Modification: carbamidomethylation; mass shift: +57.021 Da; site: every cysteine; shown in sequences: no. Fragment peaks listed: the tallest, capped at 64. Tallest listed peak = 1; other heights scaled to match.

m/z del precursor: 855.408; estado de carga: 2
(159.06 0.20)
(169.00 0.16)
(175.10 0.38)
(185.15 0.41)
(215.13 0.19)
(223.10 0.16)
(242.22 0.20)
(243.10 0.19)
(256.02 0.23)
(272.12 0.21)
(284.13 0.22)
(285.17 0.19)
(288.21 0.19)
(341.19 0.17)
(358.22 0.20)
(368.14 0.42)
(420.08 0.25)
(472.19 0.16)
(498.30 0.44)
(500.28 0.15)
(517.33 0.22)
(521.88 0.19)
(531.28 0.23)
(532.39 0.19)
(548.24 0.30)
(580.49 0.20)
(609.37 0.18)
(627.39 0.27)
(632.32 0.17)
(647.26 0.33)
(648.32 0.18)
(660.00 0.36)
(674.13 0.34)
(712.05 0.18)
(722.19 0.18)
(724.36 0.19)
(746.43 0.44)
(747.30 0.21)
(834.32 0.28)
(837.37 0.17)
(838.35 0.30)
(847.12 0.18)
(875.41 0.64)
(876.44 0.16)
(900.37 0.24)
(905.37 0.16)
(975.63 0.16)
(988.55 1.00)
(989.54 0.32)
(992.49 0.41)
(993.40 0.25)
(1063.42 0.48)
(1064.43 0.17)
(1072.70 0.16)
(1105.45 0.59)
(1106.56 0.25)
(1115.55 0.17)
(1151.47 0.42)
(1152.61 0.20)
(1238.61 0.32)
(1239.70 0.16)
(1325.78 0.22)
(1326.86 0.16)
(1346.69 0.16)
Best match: GDDPSSYLEVVQSASR
Estimated probability: 90%
Mods: none; Molecular formula: C71H112N20O29; Bond coverage: 11 of 15; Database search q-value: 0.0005; Source protein: Clathrin heavy chain 2 (CLTCL1, P53675); Measured neutral mass: 1708.801 Da; Stretches of unproven order: G1-D3, S13-S15
Interpreted peaks: 175.10 [y(1)] | 420.08 [y(4)] | 472.19 [b(5)] | 531.28 [y(5)-NH3 or a(6)] | 548.24 [y(5)] | 647.26 [y(6)] | 648.32 [y(6) M+1] | 712.05 [y(13) 2+] | 722.19 [b(7)] | 746.43 [y(7)] | 747.30 [y(7) M+1] | 875.41 [y(8)] | 876.44 [y(8) M+1] | 988.55 [y(9)] | 989.54 [y(9) M+1] | 1063.42 [b(10)] | 1064.43 [b(10) M+1] | 1151.47 [y(10)] | 1152.61 [y(10) M+1] | 1238.61 [y(11)] | 1239.70 [y(11) M+1] | 1325.78 [y(12)] | 1326.86 [y(12) M+1]

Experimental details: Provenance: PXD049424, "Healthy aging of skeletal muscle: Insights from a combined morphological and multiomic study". In terms of species, the sample is from Homo sapiens. The proteins underwent trypsin digestion. Which instrument and fragmentation? Orbitrap Fusion Lumos and HCD. Fragment masses are of low resolution, good to about 0.5 m/z.